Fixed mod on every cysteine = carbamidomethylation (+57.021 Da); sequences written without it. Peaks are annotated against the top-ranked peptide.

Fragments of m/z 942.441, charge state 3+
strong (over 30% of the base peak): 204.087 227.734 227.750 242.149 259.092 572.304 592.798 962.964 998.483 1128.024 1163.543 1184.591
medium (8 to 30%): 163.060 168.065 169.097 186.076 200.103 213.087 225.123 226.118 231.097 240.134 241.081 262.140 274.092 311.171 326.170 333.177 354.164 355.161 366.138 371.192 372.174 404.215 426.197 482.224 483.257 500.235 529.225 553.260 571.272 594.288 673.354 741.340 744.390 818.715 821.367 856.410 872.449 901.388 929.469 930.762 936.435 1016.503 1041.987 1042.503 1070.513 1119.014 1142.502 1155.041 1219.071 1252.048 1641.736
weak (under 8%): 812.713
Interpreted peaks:
169.097 AP internal
200.103 QA internal
231.097 a2
240.134 APA internal
241.081 b2-H2O
242.149 LQ internal
259.092 b2
262.140 y2
311.171 APAA internal
333.177 y3
354.164 b3-H2O
355.161 PAAD internal
371.192 ELQ internal
372.174 b3
404.215 y4
426.197 PAAAD internal
482.224 b4-H2O
483.257 PAADK internal
500.235 b4
553.260 b5-H2O
571.272 b5
572.304 y6
592.798 y14^2
673.354 y7
744.390 y8
818.715 y27^3
821.367 b16^2
856.410 y28^3
872.449 y10
901.388 b9
929.469 y11
936.435 prec-H2O^3
962.964 y21^2
998.483 y22^2
1016.503 y12
1070.513 y24^2
1128.024 y25^2
1155.041 y26-NH3^2
1163.543 y26^2
1184.591 y14
1641.736 b16
Likeliest peptide: EELQAN[Deamidated]GSAPAADKEEPASGGAATPAAADK, probability 99%
Modified residues: deamidation on N6 | Formula: C116H185N33O49 | Theoretical neutral mass: 2824.2999 Da | Explained intensity: 66% | Backbone bonds with an ion: 17 of 29 | Observed mass: 2824.301 Da

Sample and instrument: Proteins were proteolysed with trypsin. These are HCD spectra.